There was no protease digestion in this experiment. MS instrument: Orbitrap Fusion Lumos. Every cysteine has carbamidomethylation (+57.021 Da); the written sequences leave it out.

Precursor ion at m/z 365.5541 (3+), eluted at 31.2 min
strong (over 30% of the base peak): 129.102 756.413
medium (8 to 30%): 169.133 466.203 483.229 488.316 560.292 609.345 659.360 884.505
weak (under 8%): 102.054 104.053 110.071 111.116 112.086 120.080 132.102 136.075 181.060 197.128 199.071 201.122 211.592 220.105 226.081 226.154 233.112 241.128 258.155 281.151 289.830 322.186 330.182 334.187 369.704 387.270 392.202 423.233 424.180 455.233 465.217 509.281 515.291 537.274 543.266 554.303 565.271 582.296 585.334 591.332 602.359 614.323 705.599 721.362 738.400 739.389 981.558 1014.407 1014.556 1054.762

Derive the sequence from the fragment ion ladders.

With m/z 365.5541 and charge 3+, the precursor has a neutral mass of 1093.640 Da.

Beginning at water plus a proton (19.018), read the y ions from the C-terminus:
y2 322.186: +303.168 = tentatively F + R, order unknown
y3 423.233: +101.047 = T
y4 560.292: +137.059 = H
y5 659.360: +99.068 = V
y6 756.413: +97.053 = P
y7 884.505: +128.092 = K
y8 981.558: +97.053 = P
Last y ion to MH+: 113.09 = L/I

From these steps alone: LPKPVHT<303.168>. L is written for L/I.

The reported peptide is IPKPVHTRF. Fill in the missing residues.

303.168 = RF (calculated 303.170)
The whole peptide comes to 1093.640 Da, against 1093.640 measured.

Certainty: almost certain
Fragment annotation: 110.071: imm(H) | 112.086: imm(R-NH3) | 120.080: imm(F) | 169.133: internal-PV-CO | 197.128: internal-PV | 226.154: internal-PK | 258.155: internal-TR | 322.186: y(2) | 330.182: y(5)++ | 334.187: internal-PVH | 369.704: y(6)-H2O++ | 423.233: y(3) | 543.266: y(4)-NH3 | 560.292: y(4) | 591.332: internal-PVHTR | 659.360: y(5) | 738.400: y(6)-H2O | 739.389: y(6)-NH3 | 756.413: y(6) | 884.505: y(7) | 981.558: y(8)